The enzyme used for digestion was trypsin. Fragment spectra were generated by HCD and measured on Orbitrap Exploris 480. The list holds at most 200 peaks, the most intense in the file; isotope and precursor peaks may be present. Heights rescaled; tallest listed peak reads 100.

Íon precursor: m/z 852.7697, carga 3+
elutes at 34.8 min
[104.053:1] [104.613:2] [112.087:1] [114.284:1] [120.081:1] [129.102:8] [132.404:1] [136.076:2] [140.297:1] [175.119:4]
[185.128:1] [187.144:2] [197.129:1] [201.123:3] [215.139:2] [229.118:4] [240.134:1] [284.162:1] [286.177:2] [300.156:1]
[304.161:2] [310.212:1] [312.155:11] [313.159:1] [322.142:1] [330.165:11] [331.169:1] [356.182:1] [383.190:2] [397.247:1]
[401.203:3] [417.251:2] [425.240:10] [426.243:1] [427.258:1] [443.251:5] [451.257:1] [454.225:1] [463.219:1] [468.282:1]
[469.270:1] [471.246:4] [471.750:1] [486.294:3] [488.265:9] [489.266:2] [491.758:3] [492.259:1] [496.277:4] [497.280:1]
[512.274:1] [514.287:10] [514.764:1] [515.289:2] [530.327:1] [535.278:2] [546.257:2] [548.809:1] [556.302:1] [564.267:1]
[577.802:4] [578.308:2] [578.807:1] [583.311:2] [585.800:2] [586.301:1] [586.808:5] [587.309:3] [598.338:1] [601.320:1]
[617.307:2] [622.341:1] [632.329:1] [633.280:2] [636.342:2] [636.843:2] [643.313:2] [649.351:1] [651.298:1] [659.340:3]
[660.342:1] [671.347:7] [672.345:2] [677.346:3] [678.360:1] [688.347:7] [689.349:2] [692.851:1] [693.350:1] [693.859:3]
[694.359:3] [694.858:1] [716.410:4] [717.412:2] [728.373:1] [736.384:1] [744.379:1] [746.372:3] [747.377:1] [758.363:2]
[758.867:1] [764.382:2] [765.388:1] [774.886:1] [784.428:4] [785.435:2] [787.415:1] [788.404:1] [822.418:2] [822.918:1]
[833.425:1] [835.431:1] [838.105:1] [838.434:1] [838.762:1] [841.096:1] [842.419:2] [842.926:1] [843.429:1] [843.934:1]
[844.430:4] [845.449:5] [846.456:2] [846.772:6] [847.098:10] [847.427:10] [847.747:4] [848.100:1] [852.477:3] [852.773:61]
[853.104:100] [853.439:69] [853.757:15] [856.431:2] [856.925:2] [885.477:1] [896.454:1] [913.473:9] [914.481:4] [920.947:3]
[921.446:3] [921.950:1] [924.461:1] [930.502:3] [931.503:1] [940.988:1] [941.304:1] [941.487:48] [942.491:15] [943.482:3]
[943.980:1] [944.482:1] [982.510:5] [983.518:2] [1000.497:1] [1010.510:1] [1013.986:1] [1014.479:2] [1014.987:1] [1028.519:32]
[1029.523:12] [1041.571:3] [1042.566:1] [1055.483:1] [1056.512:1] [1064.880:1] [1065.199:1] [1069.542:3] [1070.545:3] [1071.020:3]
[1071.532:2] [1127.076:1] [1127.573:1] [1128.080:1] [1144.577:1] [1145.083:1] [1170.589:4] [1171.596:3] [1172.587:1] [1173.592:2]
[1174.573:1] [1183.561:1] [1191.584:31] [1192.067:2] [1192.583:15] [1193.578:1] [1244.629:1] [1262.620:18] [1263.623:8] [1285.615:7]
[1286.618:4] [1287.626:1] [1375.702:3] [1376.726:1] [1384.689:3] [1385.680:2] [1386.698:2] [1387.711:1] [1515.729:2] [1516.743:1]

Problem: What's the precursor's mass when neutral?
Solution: 2555.287 Da, found by subtracting 1.00728 from the m/z and multiplying the difference by 3.

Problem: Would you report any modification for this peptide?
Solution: No, nothing to report.

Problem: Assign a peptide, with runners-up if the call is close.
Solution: RLTNADLEKMVDTSHEWIIER 0.99

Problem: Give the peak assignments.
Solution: 104.05 immonium M, 112.09 immonium R-NH3, 175.12 y1, 300.16 internal-ADL, 304.16 y2, 417.25 y3, 491.76 y7^2+, 492.26 y7^2+ iso1, 512.27 b9-H2O^2+, 530.33 y4, 535.28 y8^2+, 577.80 b10-H2O^2+, 578.31 b10-H2O^2+ iso1, 578.81 b10-H2O^2+ iso2, 585.80 y9^2+, 586.30 y9^2+ iso1, 586.81 b10^2+, 587.31 b10^2+ iso1, 636.34 b11^2+, 636.84 b11^2+ iso1, 643.31 y10^2+, 671.35 b6, 672.35 b6 iso1, 692.85 y11^2+, 693.35 y11^2+ iso1, 693.86 b12^2+, 694.36 b12^2+ iso1, 694.86 b12^2+ iso2, 716.41 y5, 717.41 y5 iso1, 744.38 b13^2+, 758.36 y12^2+, 758.87 y12^2+ iso1, 784.43 b7, 785.44 b7 iso1, 822.42 y13^2+, 822.92 y13^2+ iso1, 845.45 y6, 846.46 y6 iso1, 846.77 prec-H2O^3+, 847.10 prec-NH3^3+, 847.43 prec-NH3^3+ iso1, 852.77 prec^3+, 853.10 prec^3+ iso1, 853.44 prec^3+ iso2, 856.43 b15^2+, 856.93 b15^2+ iso1, 885.48 a8, 896.45 b8-NH3, 913.47 b8, 914.48 b8 iso1, 920.95 b16^2+, 921.45 b16^2+ iso1, 921.95 b16^2+ iso2, 943.48 y15^2+, 943.98 y15^2+ iso1, 944.48 y15^2+ iso2, 982.51 y7, 983.52 y7 iso1, 1013.99 b17^2+, 1041.57 b9, 1042.57 b9 iso1, 1069.54 y8, 1070.55 y8 iso1, 1127.08 b19^2+, 1127.57 b19^2+ iso1, 1128.08 b19^2+ iso2, 1170.59 y9, 1171.60 y9 iso1, 1191.58 b20^2+, 1192.07 y20-NH3^2+, 1285.62 y10, 1286.62 y10 iso1, 1287.63 y10 iso2, 1384.69 y11, 1386.70 b12, 1387.71 b12 iso1, 1515.73 y12, 1516.74 y12 iso1

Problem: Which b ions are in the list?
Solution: b6, b7, b8, b9, b10, b11, b12, b13, b15, b16, b17, b19 and b20.

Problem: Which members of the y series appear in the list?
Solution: y1, y2, y3, y4, y5, y6, y7, y8, y9, y10, y11, y12, y13 and y15.